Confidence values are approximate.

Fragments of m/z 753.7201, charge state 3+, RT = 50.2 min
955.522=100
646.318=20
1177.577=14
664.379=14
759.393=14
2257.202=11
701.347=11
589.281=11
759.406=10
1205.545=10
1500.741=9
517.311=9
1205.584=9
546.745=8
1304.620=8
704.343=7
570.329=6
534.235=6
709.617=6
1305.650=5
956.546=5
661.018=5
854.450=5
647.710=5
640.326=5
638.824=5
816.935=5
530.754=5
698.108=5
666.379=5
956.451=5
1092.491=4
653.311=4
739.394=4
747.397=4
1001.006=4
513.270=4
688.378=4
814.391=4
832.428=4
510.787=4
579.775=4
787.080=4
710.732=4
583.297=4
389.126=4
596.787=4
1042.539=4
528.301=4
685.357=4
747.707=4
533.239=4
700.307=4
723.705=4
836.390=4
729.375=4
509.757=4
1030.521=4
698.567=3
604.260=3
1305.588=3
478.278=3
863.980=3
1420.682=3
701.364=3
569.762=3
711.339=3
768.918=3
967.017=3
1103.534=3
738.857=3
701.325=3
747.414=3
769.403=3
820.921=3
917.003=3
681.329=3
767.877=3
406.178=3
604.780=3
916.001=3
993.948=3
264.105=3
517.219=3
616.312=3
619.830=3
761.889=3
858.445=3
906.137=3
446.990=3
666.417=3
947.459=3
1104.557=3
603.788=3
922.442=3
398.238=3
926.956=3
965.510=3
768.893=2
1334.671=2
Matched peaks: y4 = 533.239; b10^2+ = 546.745; y5 = 646.318; b13^2+ = 701.347; precursor-H2O^3+ = 747.707; y6 = 759.406; b16^2+ = 863.980; y8 = 955.522; b10 = 1092.491; a11 = 1177.577; b11 = 1205.545; b12 = 1304.620; b14 = 1500.741
Best hit: MNINFDKGDGLVPVIIQDDR
Confidence: 90%
Modified residues: none
Bonds covered: 7 of 19
Source protein: Histidine biosynthesis bifunctional protein HisIE (hisI, A0A3M7LBF5)
Position in protein: 1-20
Organism: Chryseobacterium nematophagum
Residues whose order the peaks leave open: M1-G10, Q17-R20

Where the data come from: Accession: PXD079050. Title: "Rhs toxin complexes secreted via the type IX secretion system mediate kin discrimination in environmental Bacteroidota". Taxonomy: Chryseobacterium nematophagum. Conditions of this sample: material: culture supernatant (secreted proteins); genotype: wild type; time: overnight culture; extract: TCA precipitation. Proteins were subjected to digestion with trypsin. Instrument | timsTOF HT.